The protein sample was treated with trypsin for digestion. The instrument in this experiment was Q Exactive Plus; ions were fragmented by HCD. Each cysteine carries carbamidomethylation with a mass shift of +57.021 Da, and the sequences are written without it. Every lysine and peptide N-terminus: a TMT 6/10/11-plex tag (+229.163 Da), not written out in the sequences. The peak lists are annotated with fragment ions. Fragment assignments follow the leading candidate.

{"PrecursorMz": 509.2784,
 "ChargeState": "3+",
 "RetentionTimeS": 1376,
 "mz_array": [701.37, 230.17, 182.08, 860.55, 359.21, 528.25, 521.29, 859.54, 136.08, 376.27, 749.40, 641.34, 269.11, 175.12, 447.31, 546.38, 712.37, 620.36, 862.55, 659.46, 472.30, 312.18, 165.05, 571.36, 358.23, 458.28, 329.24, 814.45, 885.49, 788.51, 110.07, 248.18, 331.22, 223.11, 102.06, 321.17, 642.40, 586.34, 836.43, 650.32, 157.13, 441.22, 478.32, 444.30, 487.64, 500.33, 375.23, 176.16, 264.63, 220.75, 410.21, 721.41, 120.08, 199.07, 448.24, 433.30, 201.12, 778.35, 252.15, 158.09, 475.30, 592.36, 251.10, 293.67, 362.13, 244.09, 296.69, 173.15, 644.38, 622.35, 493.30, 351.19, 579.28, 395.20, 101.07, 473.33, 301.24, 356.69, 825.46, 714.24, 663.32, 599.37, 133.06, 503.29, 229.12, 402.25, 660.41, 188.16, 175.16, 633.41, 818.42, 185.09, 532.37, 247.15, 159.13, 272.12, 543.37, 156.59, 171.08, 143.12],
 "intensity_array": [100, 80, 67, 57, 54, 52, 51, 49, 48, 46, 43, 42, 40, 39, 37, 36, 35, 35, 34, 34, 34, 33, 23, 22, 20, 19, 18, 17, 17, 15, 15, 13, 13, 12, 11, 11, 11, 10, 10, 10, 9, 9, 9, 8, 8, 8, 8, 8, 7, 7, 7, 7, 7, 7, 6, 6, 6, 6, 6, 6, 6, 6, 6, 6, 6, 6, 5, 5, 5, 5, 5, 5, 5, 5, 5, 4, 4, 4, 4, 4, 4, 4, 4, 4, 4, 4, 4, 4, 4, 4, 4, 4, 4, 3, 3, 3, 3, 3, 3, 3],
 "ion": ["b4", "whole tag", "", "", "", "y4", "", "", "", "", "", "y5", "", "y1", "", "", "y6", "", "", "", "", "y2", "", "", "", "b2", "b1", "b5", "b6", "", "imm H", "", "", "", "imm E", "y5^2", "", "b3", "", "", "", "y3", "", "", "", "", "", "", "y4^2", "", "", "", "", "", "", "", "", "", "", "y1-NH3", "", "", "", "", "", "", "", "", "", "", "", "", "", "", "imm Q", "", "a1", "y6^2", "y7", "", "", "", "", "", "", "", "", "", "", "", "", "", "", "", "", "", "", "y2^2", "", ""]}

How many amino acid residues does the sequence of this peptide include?
It contains 11 residues.

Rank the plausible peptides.
VEQDLALSEHR
Conf.: confident
Competing matches: -